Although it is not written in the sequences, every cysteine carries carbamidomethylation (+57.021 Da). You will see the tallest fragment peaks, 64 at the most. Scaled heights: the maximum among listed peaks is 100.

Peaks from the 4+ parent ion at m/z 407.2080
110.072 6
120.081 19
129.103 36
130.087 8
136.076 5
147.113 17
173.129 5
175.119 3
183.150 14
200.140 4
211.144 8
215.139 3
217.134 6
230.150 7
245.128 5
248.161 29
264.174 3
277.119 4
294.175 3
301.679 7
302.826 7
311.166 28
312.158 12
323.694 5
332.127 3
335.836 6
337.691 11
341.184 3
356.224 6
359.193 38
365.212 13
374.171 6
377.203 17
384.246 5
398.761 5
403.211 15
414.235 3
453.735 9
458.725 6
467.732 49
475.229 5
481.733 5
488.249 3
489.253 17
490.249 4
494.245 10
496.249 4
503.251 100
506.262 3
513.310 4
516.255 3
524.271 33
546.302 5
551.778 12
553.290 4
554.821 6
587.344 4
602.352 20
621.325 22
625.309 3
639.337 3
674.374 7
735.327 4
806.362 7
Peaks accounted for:
110.072 H immonium
120.081 F immonium
129.103 y_1-18
130.087 y_1-17
147.113 y_1
200.140 b_2
217.134 int PF-28
230.150 y_2-18
245.128 int PF
248.161 y_2
277.119 int FE
311.166 y_5^2+
312.158 b_8^3+
332.127 int MEA
335.836 b_9^3+
337.691 b_6^2+
359.193 y_3-18
374.171 int PFE
377.203 y_3
403.211 b_7^2+
458.725 b_8-18^2+
467.732 b_8^2+
494.245 b_9-18^2+
503.251 b_9^2+
506.262 y_4-18
524.271 y_4
551.778 b_10^2+
621.325 y_5
625.309 b_11^2+
674.374 b_6
Candidate peptides: {"AKSHLHMEAPFETK": "very strong"}
Elemental formula: C72H112N20O21S | Theoretical neutral mass: 1624.8032 Da | Explained intensity: 72% | Backbone bonds with an ion: 9 of 13 | Residues whose order the peaks leave open: A1-K2, S3-H6

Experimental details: The sample: run type: standard. Fragmented by HCD. Source: synthetic peptides.